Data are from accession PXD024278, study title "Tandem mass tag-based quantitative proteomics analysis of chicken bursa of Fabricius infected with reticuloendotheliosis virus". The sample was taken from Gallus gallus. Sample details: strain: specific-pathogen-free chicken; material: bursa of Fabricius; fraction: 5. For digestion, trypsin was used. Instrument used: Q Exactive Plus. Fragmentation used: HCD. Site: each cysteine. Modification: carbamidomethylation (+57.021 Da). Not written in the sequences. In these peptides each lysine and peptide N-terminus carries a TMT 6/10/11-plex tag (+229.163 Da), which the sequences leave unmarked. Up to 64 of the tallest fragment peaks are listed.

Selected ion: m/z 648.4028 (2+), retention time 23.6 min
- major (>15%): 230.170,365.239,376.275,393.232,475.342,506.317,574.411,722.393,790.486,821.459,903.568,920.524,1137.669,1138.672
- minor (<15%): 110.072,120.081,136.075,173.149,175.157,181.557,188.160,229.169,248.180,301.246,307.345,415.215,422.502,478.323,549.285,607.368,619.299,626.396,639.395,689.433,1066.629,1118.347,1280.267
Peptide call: YITDVVK
Chance of being right: 99%
Error: +0.6 ppm; Matched intensity: 75%; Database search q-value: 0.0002; Source protein: UTP20 small subunit processome component (UTP20, A0A8V0YC22); Position in protein: 1434-1440; Order taken from the database: none
Labelled peaks: {"136.075": "imm. Y", "230.170": "intact tag", "365.239": "a1", "376.275": "y1", "393.232": "b1", "415.215": "int. TDVV", "475.342": "y2", "478.323": "a2", "506.317": "b2", "574.411": "y3", "607.368": "b3", "639.395": "prec-H2O++", "689.433": "y4", "722.393": "b4", "790.486": "y5", "821.459": "b5", "903.568": "y6", "920.524": "b6"}